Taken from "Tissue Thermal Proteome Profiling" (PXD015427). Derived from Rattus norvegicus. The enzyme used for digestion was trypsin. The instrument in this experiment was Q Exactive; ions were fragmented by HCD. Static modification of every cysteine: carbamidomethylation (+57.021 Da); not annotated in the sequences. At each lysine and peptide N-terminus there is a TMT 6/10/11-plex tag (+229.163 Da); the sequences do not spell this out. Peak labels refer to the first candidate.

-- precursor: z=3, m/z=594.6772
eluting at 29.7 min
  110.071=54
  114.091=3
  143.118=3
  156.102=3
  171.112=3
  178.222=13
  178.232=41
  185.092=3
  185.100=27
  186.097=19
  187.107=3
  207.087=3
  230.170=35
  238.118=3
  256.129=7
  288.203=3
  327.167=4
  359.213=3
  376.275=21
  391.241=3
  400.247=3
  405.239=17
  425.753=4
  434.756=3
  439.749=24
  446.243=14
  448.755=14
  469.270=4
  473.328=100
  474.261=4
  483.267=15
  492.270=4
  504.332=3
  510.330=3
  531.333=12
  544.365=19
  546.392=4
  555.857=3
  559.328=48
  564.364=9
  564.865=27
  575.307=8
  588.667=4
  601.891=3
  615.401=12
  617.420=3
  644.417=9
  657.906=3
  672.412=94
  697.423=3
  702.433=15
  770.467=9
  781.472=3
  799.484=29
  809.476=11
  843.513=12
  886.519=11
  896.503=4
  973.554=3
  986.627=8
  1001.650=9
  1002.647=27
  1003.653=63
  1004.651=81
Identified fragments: 376.275 is y1 | 473.328 is y2 | 544.365 is y3 | 615.401 is y4 | 702.433 is y5 | 799.484 is y6 | 400.247 is y6++ | 886.519 is y7 | 973.554 is y8 | 359.213 is b1 | 446.243 is b2 | 559.328 is b3 | 672.412 is b4 | 809.476 is b5 | 405.239 is b5++ | 896.503 is b6 | 448.755 is b6++ | 492.270 is b7++ | 781.472 is y6-H2O | 391.241 is y6-H2O++ | 434.756 is y7-H2O++ | 439.749 is b6-H2O++ | 483.267 is b7-H2O++ | 575.307 is b9-H2O++ | 531.333 is a3 | 644.417 is a4 | 588.667 is precursor-H2O+++ | 185.092 is SP internal | 238.118 is PSA-H2O internal | 256.129 is PSA internal | 327.167 is PSAA internal | 110.071 is imm. H | 230.170 is whole tag
Candidate: ESILHSSPSAAPK [almost certain, 99%]
PTMs: only the fixed ones
Formula: C73[13C]8H134N18[15N]2O24
Theoretical neutral mass: 1781.0089 Da
Mass error: +0.5 ppm
Bonds covered: 12 of 12
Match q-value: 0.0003
Protein's organism: Rattus norvegicus